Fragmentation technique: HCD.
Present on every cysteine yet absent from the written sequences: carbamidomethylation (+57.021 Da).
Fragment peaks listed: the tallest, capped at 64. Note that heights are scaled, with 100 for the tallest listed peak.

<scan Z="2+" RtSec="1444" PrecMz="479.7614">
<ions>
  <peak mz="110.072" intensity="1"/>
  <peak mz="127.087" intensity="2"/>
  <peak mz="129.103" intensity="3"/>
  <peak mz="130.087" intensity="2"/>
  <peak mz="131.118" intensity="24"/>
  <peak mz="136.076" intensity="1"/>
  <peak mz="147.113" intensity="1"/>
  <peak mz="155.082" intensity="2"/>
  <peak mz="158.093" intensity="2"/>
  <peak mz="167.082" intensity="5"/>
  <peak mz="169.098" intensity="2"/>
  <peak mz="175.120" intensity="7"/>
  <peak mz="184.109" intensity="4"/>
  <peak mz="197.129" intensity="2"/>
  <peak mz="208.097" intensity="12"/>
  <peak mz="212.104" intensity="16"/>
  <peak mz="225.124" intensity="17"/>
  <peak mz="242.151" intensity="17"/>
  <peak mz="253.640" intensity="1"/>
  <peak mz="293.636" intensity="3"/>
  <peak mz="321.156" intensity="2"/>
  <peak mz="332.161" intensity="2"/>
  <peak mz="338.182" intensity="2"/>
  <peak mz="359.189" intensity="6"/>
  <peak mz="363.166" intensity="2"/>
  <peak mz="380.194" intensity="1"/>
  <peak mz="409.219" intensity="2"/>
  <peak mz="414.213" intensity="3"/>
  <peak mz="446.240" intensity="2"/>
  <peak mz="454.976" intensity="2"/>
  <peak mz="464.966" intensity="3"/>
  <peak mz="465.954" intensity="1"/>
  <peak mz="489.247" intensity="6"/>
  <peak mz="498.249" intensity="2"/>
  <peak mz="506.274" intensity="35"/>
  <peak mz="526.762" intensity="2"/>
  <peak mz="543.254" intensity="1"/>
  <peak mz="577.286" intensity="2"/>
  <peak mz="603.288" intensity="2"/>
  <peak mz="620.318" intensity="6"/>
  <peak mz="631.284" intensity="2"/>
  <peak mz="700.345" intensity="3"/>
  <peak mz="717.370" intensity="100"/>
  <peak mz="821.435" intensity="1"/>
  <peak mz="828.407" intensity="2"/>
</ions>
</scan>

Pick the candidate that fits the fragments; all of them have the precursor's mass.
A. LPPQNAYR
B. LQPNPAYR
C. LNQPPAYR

B: LQPNPAYR. Matched b and y ions: 3 for A, 9 for B and 5 for C.

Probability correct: 0.99
Peak identities: 136.076 is immonium Y, 158.093 is y1-NH3, 169.098 is int PA, 175.120 is y1, 184.109 is int PN-CO, 212.104 is int PN, 225.124 is b2-NH3, 242.151 is b2, 253.640 is y4²⁺, 321.156 is y2-NH3, 332.161 is int PAY, 338.182 is y2, 359.189 is y6²⁺, 380.194 is int PNPA, 409.219 is y3, 489.247 is y4-NH3, 506.274 is y4, 543.254 is int PNPAY, 603.288 is y5-NH3, 620.318 is y5, 700.345 is y6-NH3, 717.370 is y6, 828.407 is y7-NH3